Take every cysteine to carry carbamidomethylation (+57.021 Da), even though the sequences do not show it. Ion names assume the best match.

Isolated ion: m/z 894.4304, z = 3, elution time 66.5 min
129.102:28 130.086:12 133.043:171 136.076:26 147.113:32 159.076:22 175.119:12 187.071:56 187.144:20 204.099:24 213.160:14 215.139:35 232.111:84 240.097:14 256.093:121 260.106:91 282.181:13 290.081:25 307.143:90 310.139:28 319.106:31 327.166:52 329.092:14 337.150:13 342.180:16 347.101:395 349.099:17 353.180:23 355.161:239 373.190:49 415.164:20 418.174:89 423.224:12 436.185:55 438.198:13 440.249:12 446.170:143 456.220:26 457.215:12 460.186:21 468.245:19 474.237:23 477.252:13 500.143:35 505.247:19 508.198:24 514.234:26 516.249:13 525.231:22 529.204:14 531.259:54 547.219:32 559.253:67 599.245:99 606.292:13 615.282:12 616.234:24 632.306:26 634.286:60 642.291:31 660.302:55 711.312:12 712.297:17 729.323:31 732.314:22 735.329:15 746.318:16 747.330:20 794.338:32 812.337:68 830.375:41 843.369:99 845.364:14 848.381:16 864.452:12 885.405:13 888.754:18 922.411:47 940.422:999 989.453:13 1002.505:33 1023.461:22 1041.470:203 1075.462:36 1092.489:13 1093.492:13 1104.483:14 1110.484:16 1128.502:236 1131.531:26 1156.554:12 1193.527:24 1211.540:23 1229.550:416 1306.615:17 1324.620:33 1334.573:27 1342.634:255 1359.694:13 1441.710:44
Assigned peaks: 175.12 y1 +R; 732.31 y5; 989.45 y8 +SAV; 1104.48 y9 +D; 1334.57 y11 +TE; 1156.55 y19^2+; 885.41 y7-NH3; 240.10 b2-NH3; 353.18 b3-NH3; 516.25 b4-NH3; 888.75 p-NH3^3+; 133.04 imm. C(cam); 136.08 imm. Y
Hits: {"QQLYLQMNSLKTEDSAVYYCAR": "90%"}
Mods: only the fixed ones
Theoretical neutral mass: 2680.2625 Da
Mass error: +2.6 ppm
Bonds covered: 6 of 21
Residues whose order the peaks leave open: Q1-L3, Y4-K11, T12-E13, S15-V17, Y18-A21
Likely co-fragmented peptide: GECVLTSTPPFYECK, charge 2, m/z 894.40; its peaks: 147.11 y1; 187.07 b2; 307.14 y2; 347.10 b3; 436.19 y3; 446.17 b4; 559.25 b5; 660.30 b6; 746.32 y5; 843.37 y6; 848.38 b8; 940.42 y7; 1041.47 y8; 1128.50 y9; 1229.55 y10; 1342.63 y11; 1441.71 y12

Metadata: Taxon: Dicentrarchus labrax. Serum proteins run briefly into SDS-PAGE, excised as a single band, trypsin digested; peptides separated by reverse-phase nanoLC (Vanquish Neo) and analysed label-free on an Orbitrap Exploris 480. Sample details: material: blood serum. Cleavage enzyme: trypsin. Spectra were acquired on Orbitrap Exploris 480.